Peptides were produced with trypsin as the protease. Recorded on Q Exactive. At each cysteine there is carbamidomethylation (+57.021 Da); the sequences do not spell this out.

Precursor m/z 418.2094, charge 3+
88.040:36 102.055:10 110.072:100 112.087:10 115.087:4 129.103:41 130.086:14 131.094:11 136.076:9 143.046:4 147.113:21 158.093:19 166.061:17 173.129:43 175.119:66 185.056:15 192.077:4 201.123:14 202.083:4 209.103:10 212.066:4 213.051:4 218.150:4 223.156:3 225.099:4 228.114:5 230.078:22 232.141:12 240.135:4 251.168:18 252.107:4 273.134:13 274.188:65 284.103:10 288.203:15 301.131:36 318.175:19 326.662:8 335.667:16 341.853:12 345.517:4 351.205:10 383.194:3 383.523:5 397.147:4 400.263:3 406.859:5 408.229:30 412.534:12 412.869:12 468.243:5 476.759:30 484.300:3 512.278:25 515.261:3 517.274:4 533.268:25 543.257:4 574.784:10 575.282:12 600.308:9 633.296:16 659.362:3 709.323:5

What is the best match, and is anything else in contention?
DNAHNAEAVRR
Estimated confidence: firm, 99%

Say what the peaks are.
a_1 88.040
Imm-E 102.055
Imm-H 110.072
Imm-R-NH3 112.087
y_1-NH3 158.093
y_1 175.119
a_2 202.083
b_2-H2O 212.066
b_2-NH3 213.051
b_2 230.078
y_4++ 251.168
y_8+++ 318.175
y_9+++ 341.853
y_6++ 351.205
y_7++ 408.229
parent-NH3+++ 412.534
parent-NH3+++ 13C 412.869
y_8-NH3++ 468.243
y_8++ 476.759
y_4-NH3 484.300
y_9++ 512.278